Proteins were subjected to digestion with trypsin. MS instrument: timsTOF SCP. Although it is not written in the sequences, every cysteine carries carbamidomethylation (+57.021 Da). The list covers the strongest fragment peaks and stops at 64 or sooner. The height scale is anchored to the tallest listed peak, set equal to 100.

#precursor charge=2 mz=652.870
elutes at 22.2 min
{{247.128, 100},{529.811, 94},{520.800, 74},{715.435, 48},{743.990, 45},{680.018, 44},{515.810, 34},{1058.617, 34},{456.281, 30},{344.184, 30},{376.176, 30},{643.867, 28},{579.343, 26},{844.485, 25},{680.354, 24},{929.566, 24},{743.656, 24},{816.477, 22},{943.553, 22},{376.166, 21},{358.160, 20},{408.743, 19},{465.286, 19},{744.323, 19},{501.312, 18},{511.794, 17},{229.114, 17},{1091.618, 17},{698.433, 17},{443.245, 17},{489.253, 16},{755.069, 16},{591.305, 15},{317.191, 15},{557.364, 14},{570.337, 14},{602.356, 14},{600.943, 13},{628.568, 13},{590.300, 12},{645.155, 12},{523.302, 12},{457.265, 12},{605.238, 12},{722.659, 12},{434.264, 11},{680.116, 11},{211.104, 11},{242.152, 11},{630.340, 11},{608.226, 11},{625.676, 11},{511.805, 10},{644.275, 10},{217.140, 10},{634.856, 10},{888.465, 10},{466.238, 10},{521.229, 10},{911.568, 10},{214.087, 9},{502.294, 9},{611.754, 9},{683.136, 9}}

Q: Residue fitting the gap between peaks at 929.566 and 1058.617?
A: With a residue mass of 129.043, glutamate (E) matches the gap of 129.051.

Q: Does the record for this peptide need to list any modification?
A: Negative.

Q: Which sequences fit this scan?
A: TLTGKTITLEVE
Probability correct: 99%
Close rivals: none

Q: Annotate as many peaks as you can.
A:
247.128	y2
344.184	int(TLE)
358.160	y3-H2O
376.176	y3
408.743	b8^2+
456.281	b9-H2O^2+
457.265	int(ITLE)
465.286	b9^2+
489.253	y4
501.312	b5
520.800	b10-H2O^2+
529.811	b10^2+
570.337	b11-H2O^2+
579.343	b11^2+
590.300	y5
602.356	b6
643.867	parent-H2O^2+
715.435	b7
816.477	b8
911.568	b9-H2O
929.566	b9
1058.617	b10

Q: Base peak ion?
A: It is y2 at m/z 247.128: the last 2 residues (VE), charge 1+.

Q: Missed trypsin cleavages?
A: 1, C-terminal to K5.

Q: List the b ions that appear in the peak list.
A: b5, b6, b7, b8, b9, b10 and b11.